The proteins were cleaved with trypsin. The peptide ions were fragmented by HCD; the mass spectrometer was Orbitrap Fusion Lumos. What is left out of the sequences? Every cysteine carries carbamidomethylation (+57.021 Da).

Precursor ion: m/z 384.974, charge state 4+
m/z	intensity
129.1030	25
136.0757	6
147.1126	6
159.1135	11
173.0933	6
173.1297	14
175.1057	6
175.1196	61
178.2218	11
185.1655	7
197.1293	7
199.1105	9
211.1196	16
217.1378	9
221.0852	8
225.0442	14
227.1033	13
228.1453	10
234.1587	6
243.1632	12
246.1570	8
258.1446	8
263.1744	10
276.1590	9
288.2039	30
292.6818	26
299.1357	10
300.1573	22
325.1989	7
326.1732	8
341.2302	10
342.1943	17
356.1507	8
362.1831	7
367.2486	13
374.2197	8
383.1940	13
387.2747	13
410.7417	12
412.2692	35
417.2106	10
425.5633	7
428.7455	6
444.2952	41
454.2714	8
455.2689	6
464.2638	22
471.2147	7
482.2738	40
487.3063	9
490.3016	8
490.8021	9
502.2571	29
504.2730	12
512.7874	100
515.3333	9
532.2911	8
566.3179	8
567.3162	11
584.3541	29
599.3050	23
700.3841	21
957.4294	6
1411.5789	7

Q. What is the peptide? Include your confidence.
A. ARLATPARPGATQAR - 99%

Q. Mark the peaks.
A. 175.1196 -> y1; 211.1196 -> b2-NH3; 228.1453 -> b2; 246.1570 -> y2; 325.1989 -> PAR internal; 341.2302 -> b3; 342.1943 -> y10^3; 374.2197 -> y3; 410.7417 -> b8-NH3^2; 412.2692 -> b4; 428.7455 -> y8^2; 464.2638 -> y9^2; 504.2730 -> y10-NH3^2; 512.7874 -> y10^2; 700.3841 -> y7